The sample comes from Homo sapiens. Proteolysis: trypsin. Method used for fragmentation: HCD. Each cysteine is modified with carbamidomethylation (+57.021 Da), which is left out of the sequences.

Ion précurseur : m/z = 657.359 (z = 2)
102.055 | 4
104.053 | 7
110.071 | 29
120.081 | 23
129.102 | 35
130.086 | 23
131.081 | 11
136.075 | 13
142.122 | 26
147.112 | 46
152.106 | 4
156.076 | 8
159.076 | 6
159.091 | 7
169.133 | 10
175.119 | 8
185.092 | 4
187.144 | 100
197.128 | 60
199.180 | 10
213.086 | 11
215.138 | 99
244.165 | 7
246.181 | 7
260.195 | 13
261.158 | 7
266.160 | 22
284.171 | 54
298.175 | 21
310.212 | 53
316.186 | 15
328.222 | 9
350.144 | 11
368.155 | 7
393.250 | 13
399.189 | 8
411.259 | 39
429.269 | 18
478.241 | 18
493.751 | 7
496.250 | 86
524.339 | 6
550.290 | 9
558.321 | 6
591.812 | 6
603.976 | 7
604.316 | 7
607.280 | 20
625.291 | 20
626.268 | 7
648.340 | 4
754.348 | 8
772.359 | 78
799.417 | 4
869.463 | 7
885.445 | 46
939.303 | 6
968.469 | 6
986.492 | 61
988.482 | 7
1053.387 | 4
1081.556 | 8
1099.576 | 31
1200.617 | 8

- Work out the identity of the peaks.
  [(147.112, "y1"), (284.171, "y2"), (496.250, "y4"), (625.291, "y5"), (772.359, "y6"), (885.445, "y7"), (986.492, "y8"), (493.751, "y8^2"), (1099.576, "y9"), (550.290, "y9^2"), (1200.617, "y10"), (215.138, "b2"), (328.222, "b3"), (429.269, "b4"), (129.102, "y1-H2O"), (130.086, "y1-NH3"), (266.160, "y2-H2O"), (478.241, "y4-H2O"), (607.280, "y5-H2O"), (754.348, "y6-H2O"), (1081.556, "y9-H2O"), (591.812, "y10-H2O^2"), (197.128, "b2-H2O"), (310.212, "b3-H2O"), (411.259, "b4-H2O"), (524.339, "b5-H2O"), (187.144, "a2"), (185.092, "internal PD-CO"), (213.086, "internal PD"), (261.158, "internal LF"), (298.175, "internal TLT-H2O"), (316.186, "internal TLT"), (350.144, "internal PDH"), (102.055, "imm E"), (110.071, "imm H"), (120.081, "imm F")]

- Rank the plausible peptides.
  ITLTLFEPDHK
ID confidence: 0.99
Lower-ranked matches: none

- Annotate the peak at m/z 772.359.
  m/z 772.359 is labelled y6, which refers to the last 6 residues (FEPDHK), charge 1+.